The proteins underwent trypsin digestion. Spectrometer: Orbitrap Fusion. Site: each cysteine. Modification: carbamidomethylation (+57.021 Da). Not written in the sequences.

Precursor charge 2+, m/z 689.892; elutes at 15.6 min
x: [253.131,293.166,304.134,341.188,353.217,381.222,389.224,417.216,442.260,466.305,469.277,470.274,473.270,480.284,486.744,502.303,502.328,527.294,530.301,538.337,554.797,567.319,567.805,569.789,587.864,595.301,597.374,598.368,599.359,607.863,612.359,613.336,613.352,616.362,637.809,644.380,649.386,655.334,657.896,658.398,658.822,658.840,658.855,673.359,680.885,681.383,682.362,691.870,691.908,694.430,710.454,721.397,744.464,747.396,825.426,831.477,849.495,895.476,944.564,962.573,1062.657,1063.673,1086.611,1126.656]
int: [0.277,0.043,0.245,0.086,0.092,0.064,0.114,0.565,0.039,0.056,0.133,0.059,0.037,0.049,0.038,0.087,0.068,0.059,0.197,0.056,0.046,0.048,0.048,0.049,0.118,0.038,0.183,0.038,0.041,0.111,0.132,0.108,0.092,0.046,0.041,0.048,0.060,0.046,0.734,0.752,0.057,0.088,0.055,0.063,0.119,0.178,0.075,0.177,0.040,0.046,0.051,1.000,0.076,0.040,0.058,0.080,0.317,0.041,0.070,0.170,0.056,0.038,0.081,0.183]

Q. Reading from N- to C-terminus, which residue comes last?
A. Histidine, H.

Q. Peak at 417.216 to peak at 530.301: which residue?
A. Taking the difference yields 113.085, in agreement with leucine or isoleucine (L/I), residue mass 113.084.

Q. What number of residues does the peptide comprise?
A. It has 13 residues.

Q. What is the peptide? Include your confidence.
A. GM(+15.99)VIIKPGSVKPH
Reliability: secure, 99%

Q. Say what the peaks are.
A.
721.397: y7+
658.398: b6+
657.896: precursor-CH4SO++
417.216: b4+
849.495: y8+
253.131: y2+
304.134: b3+
530.301: b5+
1126.656: b11+
681.383: precursor-NH3++
962.573: y9+
469.277: internal PGSVK
612.359: b12++
680.885: precursor-H2O++
587.864: y11++
353.217: b4-CH4SO+
502.303: a5+
831.477: y8-H2O+
944.564: y9-H2O+
381.222: y3+
538.337: y10++
1062.657: b11-CH4SO+
480.284: y4+
567.319: y5+
473.270: y9-NH3++

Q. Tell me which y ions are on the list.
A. y2, y3, y4, y5, y7, y8, y9, y10 and y11.

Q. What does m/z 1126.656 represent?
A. The signal at m/z 1126.656 is annotated b11+: the first 11 residues (GMVIIKPGSVK), charge 1+.

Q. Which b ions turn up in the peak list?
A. b3, b4, b5, b6, b11 and b12.

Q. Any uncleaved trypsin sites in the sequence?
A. None present.